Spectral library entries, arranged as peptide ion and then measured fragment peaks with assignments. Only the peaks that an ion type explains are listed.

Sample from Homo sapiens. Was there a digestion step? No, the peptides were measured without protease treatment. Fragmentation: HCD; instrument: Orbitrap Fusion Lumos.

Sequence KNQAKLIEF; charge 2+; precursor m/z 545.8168
Ion at 120.081, int. 222 imm(F)
Ion at 166.086, int. 317 y1
Ion at 215.139, int. 101 internal IE-CO
Ion at 226.118, int. 92 b2-NH3
Ion at 243.109, int. 93 internal NQ
Ion at 243.134, int. 162 internal IE
Ion at 277.118, int. 1000 y2-H2O
Ion at 295.128, int. 129 y2
Ion at 314.146, int. 90 internal NQA
Ion at 333.208, int. 115 b6-H2O++
Ion at 342.214, int. 100 b6++
Ion at 398.756, int. 67 b7++
Ion at 425.214, int. 97 b4-NH3
Ion at 442.241, int. 181 b4
Ion at 463.277, int. 182 b8++
Ion at 536.810, int. 79 prec-H2O++
Ion at 537.304, int. 270 prec-NH3++
Ion at 570.336, int. 231 b5
Ion at 649.398, int. 90 y5
Ion at 665.409, int. 189 b6-H2O
Ion at 683.420, int. 283 b6
Ion at 720.429, int. 113 y6
Ion at 768.509, int. 61 a7
Ion at 779.480, int. 109 b7-NH3
Ion at 796.505, int. 488 b7
Ion at 831.469, int. 64 y7-NH3
Ion at 848.492, int. 115 y7
Ion at 925.547, int. 126 b8
Ion at 962.532, int. 255 y8
Conf.: very strong

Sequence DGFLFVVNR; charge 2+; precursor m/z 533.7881
Ion at 120.081, int. 546 imm(F)
Ion at 145.061, int. 10 a2
Ion at 173.056, int. 30 b2
Ion at 175.119, int. 45 y1
Ion at 219.149, int. 12 internal FV-CO
Ion at 233.165, int. 79 internal FL-CO
Ion at 247.144, int. 14 internal FV
Ion at 261.160, int. 48 internal FL
Ion at 272.135, int. 32 y2-NH3
Ion at 289.162, int. 54 y2
Ion at 292.129, int. 31 a3
Ion at 318.181, int. 16 internal GFL
Ion at 320.124, int. 403 b3
Ion at 371.204, int. 24 y3-NH3
Ion at 388.230, int. 177 y3
Ion at 405.213, int. 12 a4
Ion at 415.197, int. 11 b4-H2O
Ion at 433.204, int. 47 b4
Ion at 470.271, int. 12 y4-NH3
Ion at 487.299, int. 401 y4
Ion at 524.781, int. 12 prec-H2O++
Ion at 617.341, int. 30 y5-NH3
Ion at 634.368, int. 1000 y5
Ion at 730.427, int. 11 y6-NH3
Ion at 747.452, int. 550 y6
Ion at 894.521, int. 26 y7
Conf.: very strong

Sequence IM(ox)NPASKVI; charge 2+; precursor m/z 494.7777
Ion at 132.102, int. 348 y1
Ion at 197.128, int. 340 b2-CH4SO
Ion at 215.139, int. 231 y4-NH3++
Ion at 231.170, int. 231 y2
Ion at 261.127, int. 1000 b2
Ion at 375.170, int. 466 b3
Ion at 438.238, int. 272 y8++
Ion at 446.297, int. 227 y4
Ion at 543.260, int. 184 b5
Ion at 614.388, int. 937 y6
Ion at 630.291, int. 290 b6
Ion at 728.430, int. 839 y7
Ion at 758.388, int. 233 b7
Ion at 857.455, int. 285 b8
Ion at 875.464, int. 374 y8
Conf.: very strong